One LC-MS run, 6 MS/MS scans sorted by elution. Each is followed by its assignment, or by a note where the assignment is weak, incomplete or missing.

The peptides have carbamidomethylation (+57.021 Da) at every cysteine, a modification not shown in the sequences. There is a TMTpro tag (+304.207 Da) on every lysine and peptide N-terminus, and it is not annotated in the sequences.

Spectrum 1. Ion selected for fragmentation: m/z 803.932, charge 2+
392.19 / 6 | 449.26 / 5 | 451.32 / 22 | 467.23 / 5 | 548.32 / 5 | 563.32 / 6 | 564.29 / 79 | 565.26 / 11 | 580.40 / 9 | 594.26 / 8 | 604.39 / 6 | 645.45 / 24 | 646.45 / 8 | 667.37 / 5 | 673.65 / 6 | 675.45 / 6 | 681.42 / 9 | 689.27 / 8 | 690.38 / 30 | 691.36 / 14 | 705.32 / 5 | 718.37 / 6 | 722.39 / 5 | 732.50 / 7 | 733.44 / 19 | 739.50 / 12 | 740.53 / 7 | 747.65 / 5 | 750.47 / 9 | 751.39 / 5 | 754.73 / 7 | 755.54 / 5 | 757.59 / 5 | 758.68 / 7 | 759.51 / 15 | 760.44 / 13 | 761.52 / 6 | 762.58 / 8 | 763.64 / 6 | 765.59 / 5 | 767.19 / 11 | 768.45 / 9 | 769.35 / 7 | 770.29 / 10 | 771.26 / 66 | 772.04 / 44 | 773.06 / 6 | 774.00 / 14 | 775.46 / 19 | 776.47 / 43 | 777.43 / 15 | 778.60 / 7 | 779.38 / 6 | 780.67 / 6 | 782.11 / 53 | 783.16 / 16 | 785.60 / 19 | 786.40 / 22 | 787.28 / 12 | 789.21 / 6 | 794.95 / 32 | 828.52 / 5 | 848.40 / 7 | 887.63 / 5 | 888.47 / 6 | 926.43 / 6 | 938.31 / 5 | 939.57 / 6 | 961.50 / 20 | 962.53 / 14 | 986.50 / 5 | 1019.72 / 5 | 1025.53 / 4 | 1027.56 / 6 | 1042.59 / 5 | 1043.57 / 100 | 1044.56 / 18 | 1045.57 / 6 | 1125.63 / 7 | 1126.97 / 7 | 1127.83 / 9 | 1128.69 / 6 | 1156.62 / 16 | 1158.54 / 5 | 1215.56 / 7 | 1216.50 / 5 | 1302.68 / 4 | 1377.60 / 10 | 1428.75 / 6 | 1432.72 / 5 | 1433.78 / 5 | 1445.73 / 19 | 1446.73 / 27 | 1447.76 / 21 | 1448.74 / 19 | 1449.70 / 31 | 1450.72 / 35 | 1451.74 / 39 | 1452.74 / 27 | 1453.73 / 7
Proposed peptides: {"SGN[Deamidated]GGTFTEK": "confident, 99%"}
Matched intensity: 26%
Taxon: Homo sapiens
Matched peaks:
451.32 → y1
580.40 → y2
681.42 → y3
828.52 → y4
986.50 → y6
1043.57 → y7
1158.54 → y8
1215.56 → y9
392.19 → b1
449.26 → b2
564.29 → b3
926.43 → b7
1027.56 → b8
1156.62 → b9
563.32 → y2-NH3
1025.53 → y7-H2O
604.39 → b4-NH3
794.95 → parent-H2O++
565.26 → b3 M+1
1044.56 → y7 M+1
1216.50 → y9 M+1

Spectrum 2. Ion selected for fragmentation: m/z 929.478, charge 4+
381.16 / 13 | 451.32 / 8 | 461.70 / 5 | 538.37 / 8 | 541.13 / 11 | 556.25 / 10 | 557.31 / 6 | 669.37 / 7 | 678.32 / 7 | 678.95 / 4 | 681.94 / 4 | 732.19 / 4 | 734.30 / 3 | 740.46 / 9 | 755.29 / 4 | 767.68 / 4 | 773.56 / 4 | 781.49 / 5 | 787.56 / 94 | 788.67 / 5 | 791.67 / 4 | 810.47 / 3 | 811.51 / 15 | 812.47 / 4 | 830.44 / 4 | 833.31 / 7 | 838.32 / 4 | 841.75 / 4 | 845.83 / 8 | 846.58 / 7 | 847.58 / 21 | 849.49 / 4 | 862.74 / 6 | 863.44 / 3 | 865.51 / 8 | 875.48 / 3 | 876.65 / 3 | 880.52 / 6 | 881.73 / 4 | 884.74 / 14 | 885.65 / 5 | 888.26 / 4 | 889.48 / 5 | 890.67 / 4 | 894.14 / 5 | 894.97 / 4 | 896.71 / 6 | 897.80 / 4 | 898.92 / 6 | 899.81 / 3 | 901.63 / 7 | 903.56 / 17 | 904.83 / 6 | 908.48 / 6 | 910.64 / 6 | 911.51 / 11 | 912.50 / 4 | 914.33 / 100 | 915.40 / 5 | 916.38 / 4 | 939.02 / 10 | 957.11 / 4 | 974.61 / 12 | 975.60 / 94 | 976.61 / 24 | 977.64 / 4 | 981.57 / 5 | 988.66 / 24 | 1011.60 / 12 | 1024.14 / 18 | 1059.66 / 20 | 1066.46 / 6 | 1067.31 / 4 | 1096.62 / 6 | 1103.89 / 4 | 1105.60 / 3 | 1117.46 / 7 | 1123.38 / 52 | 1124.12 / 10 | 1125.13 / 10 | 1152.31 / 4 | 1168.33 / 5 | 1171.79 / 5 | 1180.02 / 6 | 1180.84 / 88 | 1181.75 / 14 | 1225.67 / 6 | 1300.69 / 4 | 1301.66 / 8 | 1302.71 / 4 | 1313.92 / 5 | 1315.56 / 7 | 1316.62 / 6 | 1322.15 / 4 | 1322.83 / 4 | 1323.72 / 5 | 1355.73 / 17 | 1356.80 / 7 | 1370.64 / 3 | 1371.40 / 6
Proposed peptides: {"LLDSLEPPGEPGPSTNIPEN[Deamidated]DTVDGREEK": "tentative, 45%", "LLDSLEPPGEPGPSTN[Deamidated]IPENDTVDGREEK": "tentative, 45%", "something else": "doubtful, 10%"}
Too few site-determining ions to place the modification firmly.
Taxon: Homo sapiens
Matched peaks, assuming the first:
451.32 → y1
865.51 → y4
1180.84 → y19++
787.56 → y19+++
1322.15 → y22++
914.33 → y23+++
1024.14 → y26+++
975.60 → b6
1355.73 → b10
1011.60 → y15++ or b17++
976.61 → b6 M+1
1356.80 → b10 M+1

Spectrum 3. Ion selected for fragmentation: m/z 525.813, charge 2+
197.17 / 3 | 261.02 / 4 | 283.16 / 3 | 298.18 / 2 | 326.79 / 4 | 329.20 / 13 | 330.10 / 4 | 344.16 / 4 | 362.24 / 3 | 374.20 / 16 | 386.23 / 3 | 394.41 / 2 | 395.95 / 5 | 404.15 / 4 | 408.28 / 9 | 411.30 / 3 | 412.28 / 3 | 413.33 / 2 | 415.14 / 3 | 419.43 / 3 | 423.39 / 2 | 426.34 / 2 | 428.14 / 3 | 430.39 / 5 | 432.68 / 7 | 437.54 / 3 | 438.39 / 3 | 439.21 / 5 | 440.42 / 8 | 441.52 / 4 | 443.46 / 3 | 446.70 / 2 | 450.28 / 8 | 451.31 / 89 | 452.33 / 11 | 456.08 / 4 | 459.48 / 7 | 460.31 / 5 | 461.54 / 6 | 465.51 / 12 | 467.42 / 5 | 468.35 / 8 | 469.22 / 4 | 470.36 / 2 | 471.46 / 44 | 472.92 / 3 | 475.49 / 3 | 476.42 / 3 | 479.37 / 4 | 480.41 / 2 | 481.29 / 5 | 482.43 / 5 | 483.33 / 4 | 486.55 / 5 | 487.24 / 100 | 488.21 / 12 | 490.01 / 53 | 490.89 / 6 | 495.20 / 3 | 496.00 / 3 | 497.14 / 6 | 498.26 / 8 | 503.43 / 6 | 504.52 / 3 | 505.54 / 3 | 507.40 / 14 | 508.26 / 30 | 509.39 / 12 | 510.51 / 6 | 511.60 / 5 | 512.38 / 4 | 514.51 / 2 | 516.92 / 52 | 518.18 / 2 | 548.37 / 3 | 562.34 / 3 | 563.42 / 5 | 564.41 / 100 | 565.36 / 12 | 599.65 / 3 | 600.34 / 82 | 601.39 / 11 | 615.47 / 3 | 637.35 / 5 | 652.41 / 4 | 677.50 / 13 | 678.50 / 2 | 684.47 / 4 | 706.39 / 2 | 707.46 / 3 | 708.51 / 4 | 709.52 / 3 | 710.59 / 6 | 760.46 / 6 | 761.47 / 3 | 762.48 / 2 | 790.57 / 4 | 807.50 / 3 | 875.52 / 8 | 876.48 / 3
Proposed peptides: {"MAGLELL": "leaning, 75%", "something else": "doubtful, 25%"}
Matched peaks:
374.20 → y3
487.24 → y4
615.47 → y6
507.40 → b2
564.41 → b3
677.50 → b4
408.28 → a1
479.37 → a2
516.92 → parent-H2O++
488.21 → y4 M+1
565.36 → b3 M+1
678.50 → b4 M+1

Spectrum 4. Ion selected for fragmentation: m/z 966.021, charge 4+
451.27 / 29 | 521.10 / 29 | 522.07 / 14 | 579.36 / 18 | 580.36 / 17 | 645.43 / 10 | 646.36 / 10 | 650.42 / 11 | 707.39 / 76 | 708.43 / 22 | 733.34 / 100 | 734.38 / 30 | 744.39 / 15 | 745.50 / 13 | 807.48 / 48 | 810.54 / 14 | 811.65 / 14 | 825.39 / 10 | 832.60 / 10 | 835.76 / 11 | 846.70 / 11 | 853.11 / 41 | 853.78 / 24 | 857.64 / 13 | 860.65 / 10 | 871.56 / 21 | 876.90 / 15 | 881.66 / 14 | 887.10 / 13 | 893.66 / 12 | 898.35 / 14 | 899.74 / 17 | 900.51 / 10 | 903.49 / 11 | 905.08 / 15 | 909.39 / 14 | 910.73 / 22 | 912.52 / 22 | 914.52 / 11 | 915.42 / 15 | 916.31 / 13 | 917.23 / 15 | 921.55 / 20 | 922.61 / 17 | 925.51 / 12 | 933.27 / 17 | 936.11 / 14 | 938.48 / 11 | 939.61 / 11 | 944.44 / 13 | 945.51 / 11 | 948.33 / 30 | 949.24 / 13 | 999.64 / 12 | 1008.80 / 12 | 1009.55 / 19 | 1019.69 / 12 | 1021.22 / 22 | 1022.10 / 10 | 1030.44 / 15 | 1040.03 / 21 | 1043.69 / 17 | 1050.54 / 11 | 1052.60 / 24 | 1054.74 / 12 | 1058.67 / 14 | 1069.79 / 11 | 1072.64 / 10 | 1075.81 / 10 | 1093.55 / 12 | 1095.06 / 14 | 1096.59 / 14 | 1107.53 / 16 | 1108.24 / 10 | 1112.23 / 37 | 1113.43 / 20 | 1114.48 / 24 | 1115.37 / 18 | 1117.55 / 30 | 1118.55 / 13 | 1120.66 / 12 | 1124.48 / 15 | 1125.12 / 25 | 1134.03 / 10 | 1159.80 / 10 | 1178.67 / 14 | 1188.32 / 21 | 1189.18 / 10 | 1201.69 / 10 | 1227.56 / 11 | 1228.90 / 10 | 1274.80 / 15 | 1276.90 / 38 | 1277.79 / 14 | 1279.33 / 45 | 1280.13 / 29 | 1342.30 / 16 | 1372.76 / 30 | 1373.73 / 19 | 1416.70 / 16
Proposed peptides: {"EEAVPEASPVTQAGASVITVETVIQEN[Deamidated]VGAQK": "fairly confident, 90%"}
Matched intensity: 33%
Taxon: Homo sapiens
Matched peaks:
451.27 → y1
579.36 → y2
650.42 → y3
707.39 → y4
921.55 → y6
1050.54 → y7
1178.67 → y8
1124.48 → y19++
1274.80 → y22++
1372.76 → y24++
733.34 → b4
1030.44 → b7
1117.55 → b8
807.48 → b13++
1021.22 → b18++
1342.30 → b24++
1112.23 → b20-H2O++
1276.90 → b23-H2O++
708.43 → y4 M+1
734.38 → b4 M+1
1118.55 → b8 M+1

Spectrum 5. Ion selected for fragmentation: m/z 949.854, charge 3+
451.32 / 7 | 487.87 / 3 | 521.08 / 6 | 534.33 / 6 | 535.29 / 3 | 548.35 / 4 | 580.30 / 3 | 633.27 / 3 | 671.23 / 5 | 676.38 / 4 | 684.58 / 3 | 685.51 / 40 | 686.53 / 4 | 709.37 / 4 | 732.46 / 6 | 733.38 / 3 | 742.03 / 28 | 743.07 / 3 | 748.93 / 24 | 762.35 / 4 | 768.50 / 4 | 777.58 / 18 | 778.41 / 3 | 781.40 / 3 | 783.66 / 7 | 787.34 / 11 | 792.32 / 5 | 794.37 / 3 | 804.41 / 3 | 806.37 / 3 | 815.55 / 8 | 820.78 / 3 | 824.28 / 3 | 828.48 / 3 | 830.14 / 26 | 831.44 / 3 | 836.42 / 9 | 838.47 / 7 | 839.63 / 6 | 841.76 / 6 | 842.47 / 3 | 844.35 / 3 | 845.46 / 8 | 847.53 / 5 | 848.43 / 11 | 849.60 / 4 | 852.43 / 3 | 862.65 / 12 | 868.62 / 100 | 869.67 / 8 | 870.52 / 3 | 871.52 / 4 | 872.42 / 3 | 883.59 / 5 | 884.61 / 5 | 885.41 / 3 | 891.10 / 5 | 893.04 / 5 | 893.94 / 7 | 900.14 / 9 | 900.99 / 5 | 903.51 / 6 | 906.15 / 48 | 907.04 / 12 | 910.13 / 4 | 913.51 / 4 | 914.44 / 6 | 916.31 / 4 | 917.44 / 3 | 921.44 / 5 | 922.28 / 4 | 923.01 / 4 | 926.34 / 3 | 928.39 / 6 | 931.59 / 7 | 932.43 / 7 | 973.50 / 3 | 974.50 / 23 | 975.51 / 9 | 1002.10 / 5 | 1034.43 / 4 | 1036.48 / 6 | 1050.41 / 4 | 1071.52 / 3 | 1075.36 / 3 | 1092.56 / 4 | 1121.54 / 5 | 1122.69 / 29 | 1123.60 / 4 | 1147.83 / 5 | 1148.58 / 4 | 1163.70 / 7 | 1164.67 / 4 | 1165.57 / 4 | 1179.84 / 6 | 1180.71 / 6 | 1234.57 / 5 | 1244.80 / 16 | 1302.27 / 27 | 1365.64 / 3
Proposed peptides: {"AAGEVLEPANLLAEEKDEDLL": "confident, 99%"}
Matched intensity: 32%
Taxon: Homo sapiens
Cleavage: one end was not made by the enzyme
Matched peaks:
1365.64 → y9
633.27 → b4
732.46 → b5
845.46 → b6
974.50 → b7
1071.52 → b8
685.51 → b11++
742.03 → b12++
777.58 → b13++
906.15 → b15++
1122.69 → b16++
1244.80 → b18++
1302.27 → b19++
733.38 → b5 M+1
975.51 → b7 M+1

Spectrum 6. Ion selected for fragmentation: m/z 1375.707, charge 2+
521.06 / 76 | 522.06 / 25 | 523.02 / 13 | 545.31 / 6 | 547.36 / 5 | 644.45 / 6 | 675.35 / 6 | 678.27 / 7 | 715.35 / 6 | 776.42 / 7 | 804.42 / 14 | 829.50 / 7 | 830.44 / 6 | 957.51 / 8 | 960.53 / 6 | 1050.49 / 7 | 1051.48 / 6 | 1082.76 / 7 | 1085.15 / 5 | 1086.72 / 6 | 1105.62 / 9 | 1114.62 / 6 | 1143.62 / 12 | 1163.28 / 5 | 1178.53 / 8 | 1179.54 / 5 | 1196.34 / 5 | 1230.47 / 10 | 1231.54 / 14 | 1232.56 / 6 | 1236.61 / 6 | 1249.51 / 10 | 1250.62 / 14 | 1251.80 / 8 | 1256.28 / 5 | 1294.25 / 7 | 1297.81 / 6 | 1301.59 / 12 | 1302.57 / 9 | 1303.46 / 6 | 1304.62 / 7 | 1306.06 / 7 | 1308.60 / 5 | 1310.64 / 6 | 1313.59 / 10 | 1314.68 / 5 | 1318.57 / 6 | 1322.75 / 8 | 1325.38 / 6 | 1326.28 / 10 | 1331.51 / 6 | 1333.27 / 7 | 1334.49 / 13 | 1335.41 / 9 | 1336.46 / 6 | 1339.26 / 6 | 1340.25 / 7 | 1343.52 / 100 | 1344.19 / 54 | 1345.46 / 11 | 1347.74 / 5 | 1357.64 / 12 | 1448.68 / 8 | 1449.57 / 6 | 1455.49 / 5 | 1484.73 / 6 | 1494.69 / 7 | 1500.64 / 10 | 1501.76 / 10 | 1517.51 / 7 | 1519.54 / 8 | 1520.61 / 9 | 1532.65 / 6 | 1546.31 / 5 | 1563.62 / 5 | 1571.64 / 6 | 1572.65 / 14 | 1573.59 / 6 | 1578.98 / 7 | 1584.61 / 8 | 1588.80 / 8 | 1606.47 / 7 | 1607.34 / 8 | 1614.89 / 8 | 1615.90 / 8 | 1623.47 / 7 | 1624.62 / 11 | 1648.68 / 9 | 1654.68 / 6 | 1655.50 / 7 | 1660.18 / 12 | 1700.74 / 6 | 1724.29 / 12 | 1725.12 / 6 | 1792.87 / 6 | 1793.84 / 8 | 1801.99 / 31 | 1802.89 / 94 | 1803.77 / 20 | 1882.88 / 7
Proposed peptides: {"ELQEM[Oxidation]VQAQAASGEELAVAVAER at M+1": "fairly confident, 90%"}
Matched intensity: 21%
Taxon: Homo sapiens
Matched peaks:
545.31 → y5
644.45 → y6
715.35 → y7
957.51 → y9
1143.62 → y11
1230.47 → y12
1301.59 → y13
1500.64 → y15
1571.64 → y16
547.36 → b2
675.35 → b3
804.42 → b4
1050.49 → b6
1178.53 → b7
1249.51 → b8
1448.68 → b10
1519.54 → b11
1792.87 → b14
1231.54 → b8-H2O
1501.76 → b11-H2O
1588.80 → b12-H2O
776.42 → a4
1051.48 → b6 M+1
1179.54 → b7 M+1
1302.57 → y13 M+1
1449.57 → b10 M+1
1520.61 → b11 M+1
1793.84 → b14 M+1

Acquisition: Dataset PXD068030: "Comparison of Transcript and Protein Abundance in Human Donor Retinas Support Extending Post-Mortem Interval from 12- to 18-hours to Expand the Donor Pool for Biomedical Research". Biological source: Homo sapiens. The sample: material: retina (macular punch inferior to fovea); mixed in multiplex: post-mortem interval 12 h and 18 h, 7 donors; fraction: high pH fraction 21% acetonitrile. For digestion, trypsin was used. Setup: Orbitrap Eclipse, CID. Low-resolution MS/MS; allow 0.5 m/z on fragment masses.